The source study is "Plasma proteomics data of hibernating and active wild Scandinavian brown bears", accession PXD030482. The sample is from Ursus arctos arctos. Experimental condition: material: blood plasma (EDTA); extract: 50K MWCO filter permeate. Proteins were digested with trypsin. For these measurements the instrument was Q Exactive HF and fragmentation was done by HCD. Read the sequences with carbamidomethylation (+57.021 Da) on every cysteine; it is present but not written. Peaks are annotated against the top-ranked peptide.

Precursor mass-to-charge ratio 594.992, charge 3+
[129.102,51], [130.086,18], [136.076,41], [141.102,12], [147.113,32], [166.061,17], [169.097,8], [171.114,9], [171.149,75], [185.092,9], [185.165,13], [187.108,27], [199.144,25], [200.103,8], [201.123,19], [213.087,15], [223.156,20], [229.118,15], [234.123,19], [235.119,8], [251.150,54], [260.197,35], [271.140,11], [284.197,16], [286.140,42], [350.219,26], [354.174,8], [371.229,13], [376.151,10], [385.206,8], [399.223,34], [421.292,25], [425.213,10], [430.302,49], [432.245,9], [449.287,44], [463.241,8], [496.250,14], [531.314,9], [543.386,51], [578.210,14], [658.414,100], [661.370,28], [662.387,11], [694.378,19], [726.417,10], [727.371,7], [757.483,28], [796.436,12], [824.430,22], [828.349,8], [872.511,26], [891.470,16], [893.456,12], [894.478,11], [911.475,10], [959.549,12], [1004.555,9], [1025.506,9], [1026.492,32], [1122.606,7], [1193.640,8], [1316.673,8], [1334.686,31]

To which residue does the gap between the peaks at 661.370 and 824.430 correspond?
The distance between the peaks is 163.060, which fits the residue mass of tyrosine (Y), 163.063.

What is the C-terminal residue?
That is lysine (K).

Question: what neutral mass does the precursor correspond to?
M = (m/z − 1.00728) × 3 = 1781.954 Da.

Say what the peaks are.
y1: 147.113
y2: 260.197
y4: 430.302
y5: 543.386
y6: 658.414
y7: 757.483
y8: 872.511
y9: 959.549
y10: 1122.606
y12: 1334.686
b2: 199.144
b4: 449.287
b6: 661.370
b7: 824.430
b9: 1026.492
y1-H2O: 129.102
y1-NH3: 130.086
y12-H2O: 1316.673
y13-H2O^2: 727.371
b8-H2O: 893.456
a2: 171.149
a4: 421.292
a7: 796.436
internal IG: 171.114
internal PD-CO: 185.092
internal DI-CO: 201.123
internal PD: 213.087
internal LH-CO: 223.156
internal DI: 229.118
internal HP: 235.119
internal LH: 251.150
internal IGL: 284.197
internal DIG: 286.140
internal VLH: 350.219
internal PDY: 376.151
internal VDIG: 385.206
internal DIGL: 399.223
internal PDYSN(deam): 578.210
imm. Y: 136.076

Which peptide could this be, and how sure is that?
VVLHPDYSN(deam)VDIGLIK
Est. probability: 0.99